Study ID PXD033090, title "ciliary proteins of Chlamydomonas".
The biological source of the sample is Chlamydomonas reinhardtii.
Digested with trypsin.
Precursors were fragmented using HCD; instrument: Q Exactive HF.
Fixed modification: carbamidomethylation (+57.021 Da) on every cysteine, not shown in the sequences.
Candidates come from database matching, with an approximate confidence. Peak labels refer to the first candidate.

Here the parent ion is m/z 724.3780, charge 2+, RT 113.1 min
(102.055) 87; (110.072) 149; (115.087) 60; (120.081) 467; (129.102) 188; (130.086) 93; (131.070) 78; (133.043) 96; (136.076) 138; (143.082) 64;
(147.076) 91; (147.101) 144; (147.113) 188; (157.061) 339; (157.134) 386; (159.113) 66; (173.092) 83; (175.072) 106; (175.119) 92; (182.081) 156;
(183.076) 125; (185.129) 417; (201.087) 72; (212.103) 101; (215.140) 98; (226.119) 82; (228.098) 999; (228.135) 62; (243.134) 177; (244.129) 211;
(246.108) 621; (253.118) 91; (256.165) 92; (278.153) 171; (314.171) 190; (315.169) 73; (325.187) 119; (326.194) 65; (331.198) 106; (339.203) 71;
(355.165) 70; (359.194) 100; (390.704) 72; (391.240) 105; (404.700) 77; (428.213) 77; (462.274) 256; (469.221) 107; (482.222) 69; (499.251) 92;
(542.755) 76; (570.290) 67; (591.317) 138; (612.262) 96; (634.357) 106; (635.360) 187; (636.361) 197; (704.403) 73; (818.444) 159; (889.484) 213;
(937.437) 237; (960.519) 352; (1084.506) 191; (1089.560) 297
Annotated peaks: 147.113 y1+ +K, 278.153 y2+ +M, 391.240 y3+ +L, 462.274 y4+ +A, 591.317 y5+ +E, 704.403 y6+ +L, 818.444 y7+ +N, 889.484 y8+ +A, 960.519 y9+ +A, 1089.560 y10+ +E, 175.072 b2+ +SS, 246.108 b3+ +A, 359.194 b4+ +L, 129.102 y1-H2O+, 130.086 y1-NH3+, 157.061 b2-H2O+, 228.098 b3-H2O+, 147.076 a2+, 331.198 a4+, 115.087 internal-AA-CO, 143.082 internal-AA, 157.134 internal-AL-CO, 173.092 internal-EA-CO, 183.076 internal-EA-H2O, 185.129 internal-AL, 201.087 internal-EA, 215.140 internal-LE-CO, 228.135 internal-NL, 243.134 internal-LE, 314.171 internal-ALE, 428.213 internal-ANLE, 102.055 imm E
Candidate: SSALEAANLEALMK (very strong, 99%)
PTMs: none
Monoisotopic mass: 1446.7388 Da
Cleavages seen: 12 of 13
Neutral mass: 1446.741 Da
Residues whose order the peaks leave open: none